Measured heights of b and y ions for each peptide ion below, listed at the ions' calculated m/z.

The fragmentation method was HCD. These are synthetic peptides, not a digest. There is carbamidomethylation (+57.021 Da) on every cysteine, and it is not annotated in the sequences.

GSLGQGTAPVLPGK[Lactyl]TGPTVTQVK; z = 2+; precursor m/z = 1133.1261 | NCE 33
(145.061 | 1) b2,
(147.113 | 3) y1,
(246.181 | 3) y2,
(258.145 | 4) b3,
(315.166 | 3) b4,
(374.240 | 3) y3,
(443.225 | 3) b5,
(475.287 | 11) y4,
(500.246 | 1) b6,
(574.356 | 3) y5,
(601.294 | 1) b7,
(642.862 | 6) y12²⁺,
(672.331 | 5) b8,
(699.404 | 3) y13²⁺,
(772.456 | 9) y7,
(797.464 | 1) y15²⁺,
(829.478 | 21) y8,
(868.452 | 3) b10,
(930.525 | 18) y9,
(946.510 | 1) b20²⁺,
(981.536 | 3) b11,
(1130.642 | 4) y10,
(1187.663 | 8) y11,
(1284.716 | 100) y12,
(1397.800 | 19) y13,
(1496.868 | 2) y14,
(1593.921 | 45) y15,
(1664.958 | 6) y16,
(1766.006 | 1) y17,
(1823.027 | 2) y18

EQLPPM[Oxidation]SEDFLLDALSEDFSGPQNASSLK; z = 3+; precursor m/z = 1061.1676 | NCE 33
(147.113 | 20) y1,
(258.108 | 77) b2,
(260.197 | 8) y2,
(347.229 | 22) y3,
(371.193 | 32) b3,
(422.730 | 6) y8²⁺,
(434.261 | 36) y4,
(451.241 | 3) y9²⁺,
(494.757 | 3) y10²⁺,
(505.298 | 18) y5,
(619.341 | 26) y6,
(747.400 | 5) y7,
(844.452 | 47) y8,
(901.474 | 100) y9,
(988.506 | 80) y10,
(1135.574 | 38) y11,
(1250.601 | 45) y12,
(1379.644 | 25) y13,
(1416.672 | 5) b12,
(1466.676 | 52) y14,
(1579.760 | 10) y15,
(1650.797 | 5) y16,
(1765.824 | 6) y17

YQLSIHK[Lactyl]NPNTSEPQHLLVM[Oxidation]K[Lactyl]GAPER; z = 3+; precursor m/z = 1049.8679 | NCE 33
(175.119 | 42) y1,
(292.129 | 100) b2,
(401.214 | 35) y3,
(405.213 | 19) b3,
(472.251 | 9) y4,
(492.245 | 13) b4,
(529.273 | 24) y5,
(669.864 | 24) y11²⁺,
(728.365 | 8) b12²⁺,
(742.388 | 28) b6,
(782.419 | 37) y13²⁺,
(876.424 | 27) y7,
(942.504 | 35) b7,
(975.493 | 19) y8,
(1046.528 | 20) y18²⁺,
(1056.547 | 24) b8,
(1087.055 | 16) b18²⁺,
(1088.577 | 44) y9,
(1201.661 | 22) y10,
(1203.608 | 11) y20²⁺,
(1563.831 | 15) y13,
(1584.765 | 17) b13

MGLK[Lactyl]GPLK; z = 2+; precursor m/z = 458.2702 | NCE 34
(147.113 | 36) y1,
(189.069 | 21) b2,
(260.197 | 8) y2,
(302.153 | 3) b3,
(307.697 | 2) y5²⁺,
(357.250 | 25) y3,
(364.239 | 3) y6²⁺,
(414.271 | 65) y4,
(559.291 | 5) b5,
(614.387 | 47) y5,
(656.344 | 2) b6,
(727.471 | 20) y6,
(784.493 | 100) y7

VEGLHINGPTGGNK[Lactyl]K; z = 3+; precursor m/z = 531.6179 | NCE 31
(147.113 | 72) y1,
(229.118 | 98) b2,
(259.650 | 7) y4²⁺,
(286.140 | 37) b3,
(347.229 | 29) y2,
(387.211 | 42) y7²⁺,
(399.224 | 7) b4,
(410.719 | 2) b8²⁺,
(415.722 | 13) y8²⁺,
(459.246 | 9) b9²⁺,
(461.272 | 3) y3,
(518.293 | 63) y4,
(536.283 | 27) b5,
(538.280 | 2) b11²⁺,
(575.315 | 100) y5,
(597.815 | 42) y11²⁺,
(676.362 | 82) y6,
(682.868 | 57) y13²⁺,
(747.389 | 98) y14²⁺,
(763.410 | 13) b7,
(773.415 | 15) y7,
(820.431 | 36) b8,
(830.437 | 29) y8,
(944.480 | 47) y9,
(1018.532 | 7) b10,
(1057.564 | 19) y10

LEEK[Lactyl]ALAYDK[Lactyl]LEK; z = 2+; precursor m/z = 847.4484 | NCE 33
(147.113 | 15) y1,
(243.134 | 50) b2,
(276.155 | 12) y2,
(372.177 | 14) b3,
(389.239 | 16) y3,
(572.293 | 11) b4,
(589.356 | 37) y4,
(643.330 | 14) b5,
(704.383 | 33) y5,
(756.414 | 6) b6,
(867.446 | 67) y6,
(938.483 | 100) y7,
(1051.567 | 81) y8,
(1122.604 | 95) y9,
(1322.720 | 23) y10,
(1451.763 | 12) y11,
(1580.805 | 3) y12

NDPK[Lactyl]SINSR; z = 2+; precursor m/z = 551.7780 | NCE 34
(175.119 | 6) y1,
(230.077 | 12) b2,
(262.151 | 3) y2,
(327.130 | 3) b3,
(376.194 | 8) y3,
(388.717 | 2) y6²⁺,
(437.243 | 100) y7²⁺,
(489.278 | 10) y4,
(494.757 | 2) y8²⁺,
(527.246 | 1) b4,
(576.310 | 56) y5,
(614.278 | 1) b5,
(727.362 | 1) b6,
(776.426 | 24) y6,
(873.479 | 71) y7,
(988.506 | 1) y8

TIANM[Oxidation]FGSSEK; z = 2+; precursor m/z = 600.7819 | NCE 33
(147.113 | 15) y1,
(215.139 | 54) b2,
(276.155 | 5) y2,
(286.176 | 8) b3,
(363.187 | 10) y3,
(400.219 | 3) b4,
(401.176 | 3) y7²⁺,
(450.219 | 11) y4,
(458.197 | 5) y8²⁺,
(493.716 | 2) y9²⁺,
(507.241 | 35) y5,
(547.254 | 1) b5,
(654.309 | 41) y6,
(801.345 | 18) y7,
(915.388 | 26) y8,
(986.425 | 100) y9,
(1099.509 | 2) y10

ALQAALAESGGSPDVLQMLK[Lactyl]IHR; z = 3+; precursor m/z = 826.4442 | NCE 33
(175.119 | 45) y1,
(185.128 | 36) b2,
(312.178 | 48) y2,
(313.187 | 52) b3,
(313.193 | 52) y4²⁺,
(384.224 | 38) b4,
(425.262 | 34) y3,
(455.261 | 40) b5,
(555.826 | 4) y8²⁺,
(568.345 | 12) b6,
(605.360 | 5) y9²⁺,
(625.378 | 38) y4,
(639.382 | 8) b7,
(711.400 | 47) y11²⁺,
(738.462 | 40) y5,
(754.916 | 8) y12²⁺,
(783.427 | 5) y13²⁺,
(811.938 | 12) y14²⁺,
(855.454 | 22) y15²⁺,
(855.457 | 22) b9,
(869.503 | 56) y6,
(919.975 | 12) y16²⁺,
(955.494 | 18) y17²⁺,
(997.561 | 77) y7,
(1012.036 | 8) y18²⁺,
(1047.554 | 10) y19²⁺,
(1083.073 | 5) y20²⁺,
(1083.577 | 11) b21²⁺,
(1110.645 | 71) y8,
(1209.714 | 24) y9,
(1324.741 | 14) y10,
(1421.793 | 100) y11,
(1508.825 | 7) y12,
(1565.847 | 10) y13,
(1622.868 | 10) y14,
(1709.900 | 13) y15,
(1838.943 | 4) y16

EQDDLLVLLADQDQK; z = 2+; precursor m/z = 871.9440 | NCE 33
(147.113 | 6) y1,
(258.108 | 14) b2,
(275.171 | 18) y2,
(373.135 | 3) b3,
(390.198 | 21) y3,
(488.162 | 12) b4,
(518.257 | 31) y4,
(601.246 | 15) b5,
(633.284 | 42) y5,
(704.321 | 72) y6,
(714.330 | 12) b6,
(813.399 | 7) b7,
(817.405 | 65) y7,
(926.483 | 3) b8,
(930.489 | 100) y8,
(1029.557 | 76) y9,
(1142.642 | 49) y10,
(1255.726 | 8) y11,
(1370.753 | 6) y12,
(1485.780 | 14) y13

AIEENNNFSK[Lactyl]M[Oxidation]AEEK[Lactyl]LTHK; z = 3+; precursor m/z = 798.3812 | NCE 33
(147.113 | 11) y1,
(185.128 | 100) b2,
(284.172 | 38) y2,
(314.171 | 17) b3,
(385.219 | 47) y3,
(414.235 | 3) y6²⁺,
(443.214 | 5) b4,
(478.756 | 3) y7²⁺,
(498.303 | 32) y4,
(514.275 | 7) y8²⁺,
(587.792 | 6) y9²⁺,
(671.299 | 3) b6,
(687.850 | 17) y10²⁺,
(698.420 | 38) y5,
(731.366 | 20) y11²⁺,
(804.901 | 21) y12²⁺,
(827.462 | 39) y6,
(861.922 | 10) y13²⁺,
(918.943 | 7) y14²⁺,
(932.411 | 4) b8,
(956.505 | 35) y7,
(975.965 | 13) y15²⁺,
(1027.542 | 77) y8,
(1040.486 | 10) y16²⁺,
(1055.486 | 7) b17²⁺,
(1105.008 | 12) y17²⁺,
(1174.577 | 47) y9,
(1374.693 | 19) y10,
(1461.725 | 32) y11,
(1608.794 | 12) y12

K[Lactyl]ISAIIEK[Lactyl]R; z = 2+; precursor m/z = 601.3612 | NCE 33
(175.119 | 6) y1,
(314.207 | 10) b2,
(375.235 | 9) y2,
(401.239 | 6) b3,
(401.245 | 6) y6²⁺,
(472.277 | 4) b4,
(504.278 | 6) y3,
(585.361 | 1) b5,
(617.362 | 14) y4,
(730.446 | 12) y5,
(801.483 | 12) y6,
(827.487 | 1) b7,
(888.515 | 100) y7,
(1001.599 | 11) y8

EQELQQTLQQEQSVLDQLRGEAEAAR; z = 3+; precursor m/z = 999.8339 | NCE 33
(175.119 | 24) y1,
(258.108 | 34) b2,
(317.193 | 17) y3,
(387.151 | 27) b3,
(486.765 | 3) y9²⁺,
(500.235 | 5) b4,
(517.273 | 15) y5,
(550.794 | 33) y10²⁺,
(608.307 | 17) y11²⁺,
(628.294 | 4) b5,
(664.849 | 13) y12²⁺,
(703.337 | 13) y7,
(714.384 | 7) y13²⁺,
(756.352 | 3) b6,
(757.900 | 19) y14²⁺,
(821.929 | 26) y15²⁺,
(886.450 | 39) y16²⁺,
(950.480 | 41) y17²⁺,
(1014.509 | 61) y18²⁺,
(1071.051 | 58) y19²⁺,
(1100.581 | 30) y10,
(1121.575 | 100) y20²⁺,
(1176.593 | 18) b20²⁺,
(1185.604 | 66) y21²⁺,
(1241.114 | 50) b21²⁺,
(1249.633 | 42) y22²⁺,
(1306.175 | 16) y23²⁺,
(1370.697 | 17) y24²⁺

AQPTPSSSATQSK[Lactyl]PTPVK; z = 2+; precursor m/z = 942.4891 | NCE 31
(147.113 | 10) y1,
(200.103 | 86) b2,
(297.156 | 4) b3,
(343.234 | 34) y3,
(398.203 | 5) b4,
(529.298 | 1) y9²⁺,
(541.334 | 31) y5,
(582.288 | 1) b6,
(669.320 | 1) b7,
(741.451 | 9) y6,
(743.891 | 100) y14²⁺,
(771.376 | 3) b15²⁺,
(794.415 | 14) y15²⁺,
(827.389 | 1) b9,
(828.483 | 12) y7,
(842.941 | 33) y16²⁺,
(928.437 | 7) b10,
(956.541 | 11) y8,
(1056.496 | 3) b11,
(1057.589 | 15) y9,
(1128.626 | 6) y10,
(1215.658 | 21) y11,
(1302.690 | 10) y12,
(1343.644 | 1) b13,
(1389.722 | 13) y13,
(1486.775 | 65) y14,
(1587.822 | 3) y15,
(1684.875 | 21) y16